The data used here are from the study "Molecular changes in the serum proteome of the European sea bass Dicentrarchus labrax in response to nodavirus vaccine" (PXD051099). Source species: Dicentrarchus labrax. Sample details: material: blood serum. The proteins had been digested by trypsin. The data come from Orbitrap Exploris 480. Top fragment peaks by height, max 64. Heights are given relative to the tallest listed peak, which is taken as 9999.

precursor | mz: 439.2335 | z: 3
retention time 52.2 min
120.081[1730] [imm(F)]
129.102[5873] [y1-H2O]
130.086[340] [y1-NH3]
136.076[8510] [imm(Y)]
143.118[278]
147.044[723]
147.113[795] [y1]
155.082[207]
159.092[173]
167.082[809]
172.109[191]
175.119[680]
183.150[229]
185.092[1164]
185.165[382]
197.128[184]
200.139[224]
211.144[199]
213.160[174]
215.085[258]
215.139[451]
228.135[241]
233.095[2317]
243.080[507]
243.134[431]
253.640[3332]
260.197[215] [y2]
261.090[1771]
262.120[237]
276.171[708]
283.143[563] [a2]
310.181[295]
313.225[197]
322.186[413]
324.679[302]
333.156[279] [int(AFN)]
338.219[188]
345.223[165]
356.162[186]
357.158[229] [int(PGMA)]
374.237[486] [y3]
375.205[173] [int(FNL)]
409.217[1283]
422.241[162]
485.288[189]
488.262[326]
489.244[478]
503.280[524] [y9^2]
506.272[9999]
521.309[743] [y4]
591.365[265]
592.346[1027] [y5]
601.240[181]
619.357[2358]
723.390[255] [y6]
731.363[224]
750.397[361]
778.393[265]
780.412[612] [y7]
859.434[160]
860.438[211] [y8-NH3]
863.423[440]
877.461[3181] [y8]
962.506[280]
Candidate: YFKPGMAFNLK
Probability correct: 0.99
Close rivals: -
Theoretical neutral mass: 1314.6795 Da; Bond coverage: 9 of 10; From protein: Complement component c3-1 (C3, F8R8R0); Location: 367-377; Residues whose order the peaks leave open: Y1-F2
Probable second peptide in the scan: EMLPSFR/2 at m/z 440.22, with y1 175.119, b2 261.090, y2 322.186, y3 409.217, y4 506.272, y5 619.357, y6 750.397